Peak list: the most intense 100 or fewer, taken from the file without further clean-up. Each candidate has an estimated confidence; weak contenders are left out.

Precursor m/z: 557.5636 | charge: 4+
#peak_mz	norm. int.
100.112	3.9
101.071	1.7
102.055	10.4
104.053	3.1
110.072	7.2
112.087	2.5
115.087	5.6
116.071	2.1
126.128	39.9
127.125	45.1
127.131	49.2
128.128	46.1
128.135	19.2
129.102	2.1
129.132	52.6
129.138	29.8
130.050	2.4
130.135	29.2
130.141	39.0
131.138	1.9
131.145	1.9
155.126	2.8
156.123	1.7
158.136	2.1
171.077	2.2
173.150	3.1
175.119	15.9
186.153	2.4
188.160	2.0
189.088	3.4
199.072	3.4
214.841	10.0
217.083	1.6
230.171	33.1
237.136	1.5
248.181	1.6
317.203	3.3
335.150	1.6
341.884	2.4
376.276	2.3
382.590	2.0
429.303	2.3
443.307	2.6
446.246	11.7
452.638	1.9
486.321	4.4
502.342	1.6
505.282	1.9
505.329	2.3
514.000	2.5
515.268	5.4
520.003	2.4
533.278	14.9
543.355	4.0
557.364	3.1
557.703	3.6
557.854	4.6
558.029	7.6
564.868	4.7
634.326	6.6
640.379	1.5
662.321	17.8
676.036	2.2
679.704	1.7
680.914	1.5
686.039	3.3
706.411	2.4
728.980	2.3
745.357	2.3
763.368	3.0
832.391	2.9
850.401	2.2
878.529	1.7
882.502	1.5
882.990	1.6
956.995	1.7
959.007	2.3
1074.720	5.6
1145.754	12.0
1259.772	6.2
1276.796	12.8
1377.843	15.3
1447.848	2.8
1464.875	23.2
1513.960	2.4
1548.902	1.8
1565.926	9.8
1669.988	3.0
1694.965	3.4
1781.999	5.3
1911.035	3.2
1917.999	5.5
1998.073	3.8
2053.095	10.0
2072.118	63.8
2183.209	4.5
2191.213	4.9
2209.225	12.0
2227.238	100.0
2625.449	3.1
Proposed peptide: [TMT6plex]-SESETSTMAAK[TMT6plex]K[TMT6plex]NR (almost certain)
Modifications: a TMT 6/10/11-plex tag on the N-terminus, a TMT 6/10/11-plex tag on K11 and a TMT 6/10/11-plex tag on K12
Molecular formula: C84[13C]12H166N23[15N]3O31S
Matched intensity: 74%
Bond coverage: 11 of 13
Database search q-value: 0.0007
Taxon: Homo sapiens
Neutral mass: 2226.225 Da
Fragment matches: imm(E) 102.06; imm(M) 104.05; imm(R-NH3) 112.09; reporter ion 126.13; reporter ion 127.13; reporter ion 127.13; reporter ion 128.13; reporter ion 128.14; reporter ion 129.13; reporter ion 129.14; reporter ion 130.14; reporter ion 130.14; reporter ion 131.14; reporter ion 131.15; y1 175.12; intact tag 230.17; b1 317.20; y6(3+) 382.59; b2 446.25; y4(2+) 502.34; a3 505.28; b3-H2O 515.27; b3 533.28; y6-NH3(2+) 564.87; a4 634.33; b4 662.32; y8-NH3(2+) 680.91; b5-H2O 745.36; b5 763.37; b6-H2O 832.39; b6 850.40; y12-H2O(2+) 882.50; y12-NH3(2+) 882.99; y5 1074.72; y6 1145.75; y7-NH3 1259.77; y7 1276.80; y8 1377.84; y9-NH3 1447.85; y9 1464.88; y10-NH3 1548.90; y10 1565.93; y11 1694.97; y12 1782.00; y13 1911.04; prec 2227.24

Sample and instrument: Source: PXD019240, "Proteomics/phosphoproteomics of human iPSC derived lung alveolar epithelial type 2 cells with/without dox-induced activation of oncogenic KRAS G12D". The sample under study is from Homo sapiens. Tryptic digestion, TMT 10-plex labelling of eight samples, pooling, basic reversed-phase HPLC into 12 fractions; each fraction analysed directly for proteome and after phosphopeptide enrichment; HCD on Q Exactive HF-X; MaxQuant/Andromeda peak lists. The digesting enzyme was trypsin. Instrument = Q Exactive HF-X. Note that fragments of known charge are reported as if singly charged.